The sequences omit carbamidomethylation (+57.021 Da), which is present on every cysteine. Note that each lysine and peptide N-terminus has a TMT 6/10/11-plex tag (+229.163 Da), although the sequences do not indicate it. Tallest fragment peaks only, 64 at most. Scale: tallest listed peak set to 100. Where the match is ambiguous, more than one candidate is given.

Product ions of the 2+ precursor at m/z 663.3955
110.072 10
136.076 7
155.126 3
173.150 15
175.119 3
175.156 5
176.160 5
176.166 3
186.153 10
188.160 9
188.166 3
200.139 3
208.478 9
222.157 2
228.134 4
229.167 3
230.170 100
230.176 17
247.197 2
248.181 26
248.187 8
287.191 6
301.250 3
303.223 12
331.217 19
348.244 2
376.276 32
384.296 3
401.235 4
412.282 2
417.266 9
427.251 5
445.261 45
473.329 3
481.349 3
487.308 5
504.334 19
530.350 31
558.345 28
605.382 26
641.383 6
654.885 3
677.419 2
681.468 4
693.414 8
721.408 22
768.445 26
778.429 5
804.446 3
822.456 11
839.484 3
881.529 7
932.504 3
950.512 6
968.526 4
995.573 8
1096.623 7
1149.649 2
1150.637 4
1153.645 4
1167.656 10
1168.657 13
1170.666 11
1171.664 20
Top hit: TNIYTQK
Conf.: high, 99%
PTMs: only the fixed ones
Elemental formula: C54[13C]8H102N12[15N]2O17
Calculated monoisotopic mass: 1324.7756 Da
Matched intensity: 64%
Bond coverage: 6 of 6
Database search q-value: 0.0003
Species: Homo sapiens
Precursor neutral mass: 1324.776 Da
Residues the ladder does not order: none
Fragment ions: imm. Y (136.076), internal-NI-CO (200.139), internal-NI (228.134), tag ion (230.170), a1+ (303.223), b1+ (331.217), y1+ (376.276), a2+ (417.266), b2-H2O+ (427.251), b2+ (445.261), y2-NH3+ (487.308), y2+ (504.334), a3+ (530.350), b3+ (558.345), y3+ (605.382), parent-NH3++ (654.885), a4+ (693.414), b4+ (721.408), y4+ (768.445), b5-H2O+ (804.446), b5+ (822.456), y5+ (881.529), b6-H2O+ (932.504), b6+ (950.512), y6+ (995.573)

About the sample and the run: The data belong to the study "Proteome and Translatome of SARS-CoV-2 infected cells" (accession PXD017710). The sample was taken from Homo sapiens. Sample details: run type: fraction series; material: cells; fraction: 5. Enzymatic digestion was performed using trypsin. The mass spectrometer used was Q Exactive HF, with HCD as the fragmentation method.